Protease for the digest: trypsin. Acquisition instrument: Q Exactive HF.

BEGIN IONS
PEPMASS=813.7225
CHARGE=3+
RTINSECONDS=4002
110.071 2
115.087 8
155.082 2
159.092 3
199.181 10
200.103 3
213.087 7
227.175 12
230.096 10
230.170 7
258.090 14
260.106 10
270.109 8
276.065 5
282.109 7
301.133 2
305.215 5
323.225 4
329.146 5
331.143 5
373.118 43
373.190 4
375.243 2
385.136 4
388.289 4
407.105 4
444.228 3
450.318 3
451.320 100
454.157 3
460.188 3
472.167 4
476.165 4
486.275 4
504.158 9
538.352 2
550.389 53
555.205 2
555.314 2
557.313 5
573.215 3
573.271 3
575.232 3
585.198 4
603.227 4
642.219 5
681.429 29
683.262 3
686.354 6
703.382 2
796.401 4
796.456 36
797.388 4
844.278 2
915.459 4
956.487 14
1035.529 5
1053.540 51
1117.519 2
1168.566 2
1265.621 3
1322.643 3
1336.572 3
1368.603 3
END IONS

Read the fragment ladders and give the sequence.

The precursor has m/z 813.7225 and charge 3+, which gives a neutral mass of 2438.146 Da.

y ladder (C-terminus first), start = water + proton (19.018):
y1 451.320: +432.302 = K(+304.21)
y2 550.389: +99.069 = V
y3 681.429: +131.040 = M
y4 796.456: +115.027 = D
y5 956.487: +160.031 = C(+57.02)
y6 1053.540: +97.053 = P
y7 1168.566: +115.026 = D
y8 1265.621: +97.055 = P
y9 1322.643: +57.022 = G
Final y -> MH+: 1116.51 = residues left unassigned

The b series goes from the N-terminus, and its starting value is a proton (1.007):
b2 227.175: +226.168 = tentatively L/I + L/I
b4 486.275: +259.100 = possibly C(+57.02) + V, or M + Q (order not shown)
b5 557.313: +71.038 = A
b6 686.354: +129.041 = E
b8 915.459: +229.105 = possibly Q + T (order not shown)
b10 1117.519: +202.060 = possibly A + M, or D + S (order not shown)

Together the steps give {226.168}{259.100}AE{229.105}{202.060}GPDPC[Carbamidomethyl]DMVK[TMTpro], with each open stretch written as its mass.

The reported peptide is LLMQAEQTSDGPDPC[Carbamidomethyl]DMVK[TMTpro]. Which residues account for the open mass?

LL accounts for the 226.168 gap (calc. 226.168).
MQ accounts for the 259.100 gap (calc. 259.099).
QT accounts for the 229.105 gap (calc. 229.106).
SD accounts for the 202.060 gap (calc. 202.059).
Whole peptide: calculated 2438.145 Da, measured 2438.146.

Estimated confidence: high
Peak assignments: 451.320 y(1) | 550.389 y(2) | 1053.540 y(6) | 373.118 internal DPC[Carbamidomethyl] | 796.456 y(4) | 681.429 y(3) | 258.090 internal PC[Carbamidomethyl] | 956.487 y(5) | 227.175 b(2) | 199.181 a(2) | 260.106 internal MQ | 230.096 internal PC[Carbamidomethyl]-CO | 504.158 internal PC[Carbamidomethyl]DM | 270.109 internal DGP | 213.087 internal PD | 686.354 b(6) | 276.065 internal C[Carbamidomethyl]D | 329.146 internal QAE | 557.313 b(5) | 305.215 tag ion | 1035.529 y(6)-H2O | 331.143 internal MQA | 797.388 b(7)-NH3 | 603.227 internal PC[Carbamidomethyl]DMV | 407.105 internal C[Carbamidomethyl]DM | 915.459 b(8) | 486.275 b(4) | 796.401 b(7)-H2O | 385.136 internal DGPD | 373.190 internal LMQ | 585.198 internal PDPC[Carbamidomethyl]D | 444.228 internal LMQA | 1322.643 y(9) | 460.188 internal MQAE | 1368.603 b(13)-H2O | 200.103 internal QA | 1265.621 y(8) | 1168.566 y(7) | 155.082 internal GP | 1117.519 b(10)